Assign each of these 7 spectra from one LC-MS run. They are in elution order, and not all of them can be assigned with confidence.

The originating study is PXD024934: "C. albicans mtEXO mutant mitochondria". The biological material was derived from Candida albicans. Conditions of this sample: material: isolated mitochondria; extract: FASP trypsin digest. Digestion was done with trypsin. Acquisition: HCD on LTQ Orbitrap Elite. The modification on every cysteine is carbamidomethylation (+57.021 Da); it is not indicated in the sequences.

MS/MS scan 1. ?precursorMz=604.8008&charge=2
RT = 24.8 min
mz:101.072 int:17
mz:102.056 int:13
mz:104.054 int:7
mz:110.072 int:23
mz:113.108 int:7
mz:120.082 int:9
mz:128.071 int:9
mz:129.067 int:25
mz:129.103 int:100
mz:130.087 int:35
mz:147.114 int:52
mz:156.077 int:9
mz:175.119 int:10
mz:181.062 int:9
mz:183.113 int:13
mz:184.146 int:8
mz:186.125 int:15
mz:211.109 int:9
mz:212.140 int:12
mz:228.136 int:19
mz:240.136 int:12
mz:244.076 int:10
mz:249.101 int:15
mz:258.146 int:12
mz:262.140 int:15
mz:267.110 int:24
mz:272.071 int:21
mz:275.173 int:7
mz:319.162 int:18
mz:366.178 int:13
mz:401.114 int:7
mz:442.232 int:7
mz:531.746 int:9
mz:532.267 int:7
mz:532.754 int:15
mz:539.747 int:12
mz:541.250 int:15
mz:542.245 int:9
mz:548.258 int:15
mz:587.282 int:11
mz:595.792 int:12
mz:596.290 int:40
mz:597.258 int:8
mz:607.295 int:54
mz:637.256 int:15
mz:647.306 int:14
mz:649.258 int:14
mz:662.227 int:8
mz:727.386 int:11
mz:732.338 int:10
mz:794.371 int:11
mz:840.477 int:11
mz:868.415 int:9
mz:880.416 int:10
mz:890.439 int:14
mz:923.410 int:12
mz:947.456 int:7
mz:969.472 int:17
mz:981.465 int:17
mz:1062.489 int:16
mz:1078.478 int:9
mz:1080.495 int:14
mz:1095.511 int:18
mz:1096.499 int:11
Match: LNTNGDFKGDK
Confidence: 0.75
Alternatives: none
Neutral mass: 1207.587 Da
Annotation: 147.11 -> y1; 262.14 -> y2; 319.16 -> y3; 880.42 -> y8; 981.47 -> y9; 1095.51 -> y10; 548.26 -> y10^2; 228.14 -> b2; 890.44 -> b8; 947.46 -> b9; 1062.49 -> b10; 531.75 -> b10^2; 129.10 -> y1-H2O; 130.09 -> y1-NH3; 1078.48 -> y10-NH3; 539.75 -> y10-NH3^2; 211.11 -> b2-NH3; 597.26 -> b6-H2O; 595.79 -> precursor-H2O^2; 596.29 -> precursor-NH3^2; 120.08 -> imm F

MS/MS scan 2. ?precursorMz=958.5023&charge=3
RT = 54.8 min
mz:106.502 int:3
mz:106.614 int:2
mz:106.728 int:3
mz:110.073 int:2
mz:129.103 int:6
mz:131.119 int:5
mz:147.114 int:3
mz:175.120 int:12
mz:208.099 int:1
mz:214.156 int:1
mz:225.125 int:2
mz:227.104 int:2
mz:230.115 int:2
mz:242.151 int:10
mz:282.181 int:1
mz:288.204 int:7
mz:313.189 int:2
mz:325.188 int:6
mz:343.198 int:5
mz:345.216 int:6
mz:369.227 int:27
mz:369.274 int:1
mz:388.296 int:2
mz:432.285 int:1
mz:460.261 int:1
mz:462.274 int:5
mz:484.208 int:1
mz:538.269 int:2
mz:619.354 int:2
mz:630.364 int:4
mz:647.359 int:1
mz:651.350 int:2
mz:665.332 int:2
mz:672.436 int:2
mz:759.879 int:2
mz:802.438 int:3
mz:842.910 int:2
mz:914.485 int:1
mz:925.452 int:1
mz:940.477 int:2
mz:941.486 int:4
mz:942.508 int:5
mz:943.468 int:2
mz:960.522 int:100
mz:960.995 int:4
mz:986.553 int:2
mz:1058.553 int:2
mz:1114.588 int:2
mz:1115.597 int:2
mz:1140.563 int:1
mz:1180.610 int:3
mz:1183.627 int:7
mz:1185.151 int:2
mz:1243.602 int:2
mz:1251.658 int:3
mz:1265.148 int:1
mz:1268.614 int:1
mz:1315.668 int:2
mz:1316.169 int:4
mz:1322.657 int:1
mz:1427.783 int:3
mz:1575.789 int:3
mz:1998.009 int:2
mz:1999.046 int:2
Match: LQTYPEEQQISKPSKPEYIKDPPR via the M+2 peak
Confidence: 0.80
Alternatives: LQTYPEEQQ[+0.9840]ISKPSKPEYIKDPPR via the M+1 peak - 0.05
Organism: Candida albicans
Neutral mass: 2872.485 Da (M+2 peak)
Annotation (first sequence): 175.12 -> y1; 369.23 -> y3; 1114.59 -> y9; 1183.63 -> y20^2; 1265.15 -> y21^2; 1315.67 -> y22^2; 242.15 -> b2; 343.20 -> b3; 225.13 -> b2-NH3; 325.19 -> b3-H2O; 214.16 -> a2; 313.19 -> int SKP; 484.21 -> int PEEQ; 1115.60 -> y9 M+1; 1316.17 -> y22^2 M+1

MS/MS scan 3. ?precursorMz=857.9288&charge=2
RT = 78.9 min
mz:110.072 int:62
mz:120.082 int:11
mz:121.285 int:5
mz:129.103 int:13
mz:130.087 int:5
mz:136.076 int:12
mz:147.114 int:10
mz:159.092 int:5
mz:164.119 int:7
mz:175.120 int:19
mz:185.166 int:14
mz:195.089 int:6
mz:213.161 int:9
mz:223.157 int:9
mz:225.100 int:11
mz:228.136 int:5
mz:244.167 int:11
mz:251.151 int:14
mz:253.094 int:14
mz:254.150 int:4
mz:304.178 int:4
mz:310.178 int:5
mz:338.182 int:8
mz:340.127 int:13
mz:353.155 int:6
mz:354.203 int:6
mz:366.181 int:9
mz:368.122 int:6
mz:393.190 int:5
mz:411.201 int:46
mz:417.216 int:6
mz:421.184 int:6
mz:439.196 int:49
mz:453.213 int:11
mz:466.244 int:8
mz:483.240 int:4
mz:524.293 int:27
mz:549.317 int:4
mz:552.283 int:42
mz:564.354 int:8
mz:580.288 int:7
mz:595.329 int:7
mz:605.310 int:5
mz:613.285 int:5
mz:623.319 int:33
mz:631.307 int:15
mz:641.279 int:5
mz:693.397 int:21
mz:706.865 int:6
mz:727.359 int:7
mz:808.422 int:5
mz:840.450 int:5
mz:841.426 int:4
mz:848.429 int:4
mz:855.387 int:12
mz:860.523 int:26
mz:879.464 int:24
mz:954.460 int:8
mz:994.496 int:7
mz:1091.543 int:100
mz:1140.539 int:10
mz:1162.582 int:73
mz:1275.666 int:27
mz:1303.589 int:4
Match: VSDHLAPDADELIYR via the M+1 peak
Confidence: 0.99
Alternatives: none
Theoretical neutral mass: 1712.8370 Da
Matched intensity: 68%
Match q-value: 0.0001
Organism: Candida albicans
Neutral mass: 1713.843 Da (M+1 peak)
Annotation: 175.12 -> y1; 338.18 -> y2; 564.35 -> y4; 693.40 -> y5; 808.42 -> y6; 879.46 -> y7; 994.50 -> y8; 1091.54 -> y9; 1162.58 -> y10; 1275.67 -> y11; 706.87 -> y12^2; 439.20 -> b4; 552.28 -> b5; 623.32 -> b6; 421.18 -> b4-H2O; 605.31 -> b6-H2O; 411.20 -> a4; 848.43 -> precursor-H2O^2; 223.16 -> int HL-CO; 225.10 -> int DH-CO; 251.15 -> int HL; 253.09 -> int DH; 340.13 -> int SDH; 366.18 -> int DHL; 453.21 -> int SDHL; 641.28 -> int PDADEL; 110.07 -> imm H; 136.08 -> imm Y

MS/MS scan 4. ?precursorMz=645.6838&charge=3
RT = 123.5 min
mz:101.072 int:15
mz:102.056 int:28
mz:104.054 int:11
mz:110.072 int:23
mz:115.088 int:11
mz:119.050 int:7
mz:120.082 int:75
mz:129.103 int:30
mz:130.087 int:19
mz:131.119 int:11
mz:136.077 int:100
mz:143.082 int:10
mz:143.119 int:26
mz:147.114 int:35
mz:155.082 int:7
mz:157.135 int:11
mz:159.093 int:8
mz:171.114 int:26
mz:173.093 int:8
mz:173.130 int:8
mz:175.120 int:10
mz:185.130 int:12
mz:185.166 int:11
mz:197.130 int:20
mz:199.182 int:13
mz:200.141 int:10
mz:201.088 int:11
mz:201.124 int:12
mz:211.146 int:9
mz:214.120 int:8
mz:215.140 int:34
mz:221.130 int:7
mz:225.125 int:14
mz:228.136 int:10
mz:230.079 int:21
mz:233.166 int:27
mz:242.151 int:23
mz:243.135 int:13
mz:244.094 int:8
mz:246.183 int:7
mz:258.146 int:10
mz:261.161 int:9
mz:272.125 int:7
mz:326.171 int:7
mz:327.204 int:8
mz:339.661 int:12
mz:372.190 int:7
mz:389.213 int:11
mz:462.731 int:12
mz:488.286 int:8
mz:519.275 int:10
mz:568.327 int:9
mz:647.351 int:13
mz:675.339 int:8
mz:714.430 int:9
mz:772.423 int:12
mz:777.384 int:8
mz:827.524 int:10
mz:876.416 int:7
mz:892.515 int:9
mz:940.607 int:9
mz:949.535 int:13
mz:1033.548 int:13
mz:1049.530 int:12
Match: VAAETMNNYLLFGHLIK via the M+1 peak
Confidence: 0.85
Alternatives: none
Theoretical neutral mass: 1933.0132 Da
Matched intensity: 44%
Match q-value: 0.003
Organism: Candida albicans
Neutral mass: 1934.030 Da (M+1 peak)
Annotation: 147.11 -> y1; 714.43 -> y6; 827.52 -> y7; 940.61 -> y8; 171.11 -> b2; 242.15 -> b3; 129.10 -> y1-H2O; 130.09 -> y1-NH3; 143.12 -> a2; 272.13 -> int AAE; 102.06 -> imm E; 104.05 -> imm M; 110.07 -> imm H; 120.08 -> imm F; 136.08 -> imm Y

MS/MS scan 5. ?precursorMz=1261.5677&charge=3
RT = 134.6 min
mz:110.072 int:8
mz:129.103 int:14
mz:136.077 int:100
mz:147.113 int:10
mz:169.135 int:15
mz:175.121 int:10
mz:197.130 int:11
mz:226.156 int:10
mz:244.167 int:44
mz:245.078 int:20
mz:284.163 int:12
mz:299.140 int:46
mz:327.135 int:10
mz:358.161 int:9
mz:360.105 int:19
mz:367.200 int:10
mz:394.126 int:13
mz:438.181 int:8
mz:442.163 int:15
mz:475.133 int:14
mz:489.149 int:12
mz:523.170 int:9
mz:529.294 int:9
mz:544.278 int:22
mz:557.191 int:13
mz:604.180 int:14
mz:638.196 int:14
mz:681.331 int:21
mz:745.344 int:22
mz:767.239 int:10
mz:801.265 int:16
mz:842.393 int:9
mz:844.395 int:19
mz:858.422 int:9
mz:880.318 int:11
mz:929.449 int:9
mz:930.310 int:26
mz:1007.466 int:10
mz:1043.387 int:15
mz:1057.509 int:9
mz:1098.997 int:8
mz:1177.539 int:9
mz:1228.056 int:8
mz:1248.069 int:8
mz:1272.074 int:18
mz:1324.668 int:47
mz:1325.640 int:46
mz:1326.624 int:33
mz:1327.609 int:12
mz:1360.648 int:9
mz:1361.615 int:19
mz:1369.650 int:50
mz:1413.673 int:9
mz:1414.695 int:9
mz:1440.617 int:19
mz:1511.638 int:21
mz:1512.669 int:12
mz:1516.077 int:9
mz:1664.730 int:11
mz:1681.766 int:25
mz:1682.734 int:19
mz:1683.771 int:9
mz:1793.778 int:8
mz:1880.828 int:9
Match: YYDDEDEIPVSTSASDLAQGLADGNFYYHNGEPK via the M+2 peak
Confidence: 0.99
Alternatives: none
Theoretical neutral mass: 3779.6387 Da
Matched intensity: 63%
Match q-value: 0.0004
Organism: Candida albicans
Neutral mass: 3781.681 Da (M+2 peak)
Annotation: 147.11 -> y1; 244.17 -> y2; 544.28 -> y5; 681.33 -> y6; 844.40 -> y7; 1007.47 -> y8; 1440.62 -> y12; 1511.64 -> y13; 1681.77 -> y15; 1880.83 -> y17; 1177.54 -> y22^2; 1228.06 -> y23^2; 1369.65 -> y26^2; 327.14 -> b2; 442.16 -> b3; 557.19 -> b4; 801.27 -> b6; 930.31 -> b7; 1043.39 -> b8; 129.10 -> y1-H2O; 226.16 -> y2-H2O; 1664.73 -> y15-NH3; 1360.65 -> y26-H2O^2; 299.14 -> a2; 169.14 -> int PV-CO; 197.13 -> int PV; 245.08 -> int DE; 284.16 -> int PVS; 358.16 -> int DEI; 360.11 -> int DDE; 394.13 -> int YDD; 475.13 -> int DDED; 489.15 -> int DEDE; 523.17 -> int YDDE; 110.07 -> imm H; 136.08 -> imm Y

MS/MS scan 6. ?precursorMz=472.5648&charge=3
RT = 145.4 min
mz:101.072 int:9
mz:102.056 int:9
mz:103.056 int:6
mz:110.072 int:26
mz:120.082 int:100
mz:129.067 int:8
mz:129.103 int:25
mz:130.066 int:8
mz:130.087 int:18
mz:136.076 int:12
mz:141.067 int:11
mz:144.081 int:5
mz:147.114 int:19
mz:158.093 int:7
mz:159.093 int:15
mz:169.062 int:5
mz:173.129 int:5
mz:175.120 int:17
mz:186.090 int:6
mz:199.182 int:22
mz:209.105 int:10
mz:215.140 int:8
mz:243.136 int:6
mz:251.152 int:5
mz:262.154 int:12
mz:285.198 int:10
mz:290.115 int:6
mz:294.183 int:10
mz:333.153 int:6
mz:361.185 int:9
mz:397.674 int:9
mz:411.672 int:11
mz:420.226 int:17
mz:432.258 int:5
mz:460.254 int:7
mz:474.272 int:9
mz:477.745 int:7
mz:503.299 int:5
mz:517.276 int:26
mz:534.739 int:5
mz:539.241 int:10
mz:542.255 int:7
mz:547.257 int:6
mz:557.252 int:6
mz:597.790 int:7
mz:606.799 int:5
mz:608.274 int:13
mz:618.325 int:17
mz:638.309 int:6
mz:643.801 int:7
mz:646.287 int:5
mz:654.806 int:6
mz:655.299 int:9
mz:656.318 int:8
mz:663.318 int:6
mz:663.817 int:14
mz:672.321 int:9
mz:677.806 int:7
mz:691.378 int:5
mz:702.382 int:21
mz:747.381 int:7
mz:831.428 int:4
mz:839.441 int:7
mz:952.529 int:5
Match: TVFDSKEEFN[+0.9840]AK
Confidence: 0.40
Alternatives: none
Neutral mass: 1414.673 Da
Annotation: 147.11 -> y1; 534.74 -> y9^2; 608.27 -> y10^2; 542.26 -> b9^2; 129.10 -> y1-H2O; 130.09 -> y1-NH3; 173.13 -> a2; 102.06 -> imm E; 120.08 -> imm F

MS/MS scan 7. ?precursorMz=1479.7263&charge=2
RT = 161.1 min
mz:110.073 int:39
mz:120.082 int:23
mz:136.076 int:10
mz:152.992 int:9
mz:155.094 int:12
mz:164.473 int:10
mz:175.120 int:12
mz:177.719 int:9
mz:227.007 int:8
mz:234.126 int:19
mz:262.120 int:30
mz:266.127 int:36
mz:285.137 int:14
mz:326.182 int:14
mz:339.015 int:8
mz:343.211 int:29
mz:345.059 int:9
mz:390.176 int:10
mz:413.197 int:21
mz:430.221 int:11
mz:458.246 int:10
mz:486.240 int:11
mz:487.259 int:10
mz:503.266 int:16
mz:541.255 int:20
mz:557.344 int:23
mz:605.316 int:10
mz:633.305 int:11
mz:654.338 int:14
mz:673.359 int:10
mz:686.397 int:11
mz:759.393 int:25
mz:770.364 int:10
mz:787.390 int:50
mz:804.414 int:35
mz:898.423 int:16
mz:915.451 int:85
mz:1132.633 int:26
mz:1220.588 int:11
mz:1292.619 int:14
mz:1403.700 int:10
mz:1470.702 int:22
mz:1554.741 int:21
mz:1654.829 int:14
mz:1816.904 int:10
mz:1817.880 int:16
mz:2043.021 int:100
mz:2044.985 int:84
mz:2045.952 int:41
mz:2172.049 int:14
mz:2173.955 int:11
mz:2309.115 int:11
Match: NFIGAFHQPEYVFCDVSFLETLPAR via the M+1 peak
Confidence: 0.90
Alternatives: none
Theoretical neutral mass: 2956.4218 Da
Matched intensity: 61%
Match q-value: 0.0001
Organism: Candida albicans
Neutral mass: 2957.438 Da (M+1 peak)
Annotation: 175.12 -> y1; 343.21 -> y3; 557.34 -> y5; 686.40 -> y6; 1132.63 -> y10; 1816.90 -> y15; 2043.02 -> y17; 262.12 -> b2; 503.27 -> b5; 787.39 -> b7; 915.45 -> b8; 1403.70 -> b12; 326.18 -> y3-NH3; 486.24 -> b5-NH3; 633.31 -> b6-NH3; 770.36 -> b7-NH3; 898.42 -> b8-NH3; 234.13 -> a2; 759.39 -> a7; 1470.70 -> precursor-NH3^2; 266.13 -> int HQ; 285.14 -> int FH; 413.20 -> int FHQ; 110.07 -> imm H; 120.08 -> imm F; 136.08 -> imm Y